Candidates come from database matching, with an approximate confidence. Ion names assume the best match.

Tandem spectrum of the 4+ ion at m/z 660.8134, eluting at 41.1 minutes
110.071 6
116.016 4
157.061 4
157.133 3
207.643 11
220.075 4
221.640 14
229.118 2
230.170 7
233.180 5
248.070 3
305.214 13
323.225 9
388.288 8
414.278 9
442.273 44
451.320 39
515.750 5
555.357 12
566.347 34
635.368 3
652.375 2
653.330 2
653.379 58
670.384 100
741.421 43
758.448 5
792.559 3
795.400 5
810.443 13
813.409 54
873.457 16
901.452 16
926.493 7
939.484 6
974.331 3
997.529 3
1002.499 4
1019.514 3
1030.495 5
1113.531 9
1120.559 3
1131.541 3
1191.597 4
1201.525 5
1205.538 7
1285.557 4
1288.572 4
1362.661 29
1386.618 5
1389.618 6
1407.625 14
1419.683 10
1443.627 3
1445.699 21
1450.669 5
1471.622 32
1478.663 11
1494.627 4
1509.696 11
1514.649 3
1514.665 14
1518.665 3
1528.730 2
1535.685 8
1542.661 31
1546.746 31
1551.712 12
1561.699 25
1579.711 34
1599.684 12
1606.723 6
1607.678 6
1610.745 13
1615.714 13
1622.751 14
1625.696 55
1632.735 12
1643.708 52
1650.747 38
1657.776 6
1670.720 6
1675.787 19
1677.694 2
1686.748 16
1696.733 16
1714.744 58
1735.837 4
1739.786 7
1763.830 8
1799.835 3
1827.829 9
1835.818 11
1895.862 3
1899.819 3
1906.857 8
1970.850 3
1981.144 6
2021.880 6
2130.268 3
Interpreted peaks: nothing assigned
Candidate: none found
Precursor neutral mass: 2639.224 Da

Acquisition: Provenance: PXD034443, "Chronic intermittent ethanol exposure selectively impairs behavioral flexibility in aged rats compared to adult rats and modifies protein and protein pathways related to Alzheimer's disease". Sample source (organism): Rattus norvegicus. Conditions of this sample: material: hippocampus; time: aged (70 weeks old at start); tmt mix: ethanol gavage and water gavage rats; fraction: 20. Proteolysis: trypsin. The instrument in this experiment was Q Exactive HF.